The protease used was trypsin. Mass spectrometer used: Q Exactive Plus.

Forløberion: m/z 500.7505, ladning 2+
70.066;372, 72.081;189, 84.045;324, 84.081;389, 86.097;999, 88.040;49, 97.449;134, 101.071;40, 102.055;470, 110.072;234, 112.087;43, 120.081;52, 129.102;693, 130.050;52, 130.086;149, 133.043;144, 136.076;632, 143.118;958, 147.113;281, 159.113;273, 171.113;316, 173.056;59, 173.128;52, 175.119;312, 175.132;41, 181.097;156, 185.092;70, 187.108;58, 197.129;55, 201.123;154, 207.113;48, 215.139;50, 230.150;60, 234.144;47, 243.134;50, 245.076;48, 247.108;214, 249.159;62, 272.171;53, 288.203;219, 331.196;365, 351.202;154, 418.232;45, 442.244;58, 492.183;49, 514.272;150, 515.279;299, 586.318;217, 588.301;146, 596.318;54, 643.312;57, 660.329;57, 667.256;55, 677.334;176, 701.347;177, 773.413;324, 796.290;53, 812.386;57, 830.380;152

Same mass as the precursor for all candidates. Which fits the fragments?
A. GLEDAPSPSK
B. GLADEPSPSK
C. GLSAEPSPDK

(A)
Matched b and y ions per candidate: 9 for A, 7 for B and 3 for C.

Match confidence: firm, 99%
What each peak is:
147.113 y1+
234.144 y2+
331.196 y3+
418.232 y4+
515.279 y5+
586.318 y6+
701.347 y7+
830.380 y8+
171.113 b2+
129.102 y1-H2O+
130.086 y1-NH3+
812.386 y8-H2O+
143.118 a2+
70.066 imm P
84.045 imm E-H2O
84.081 imm K-NH3
86.097 imm L/I
88.040 imm D
102.055 imm E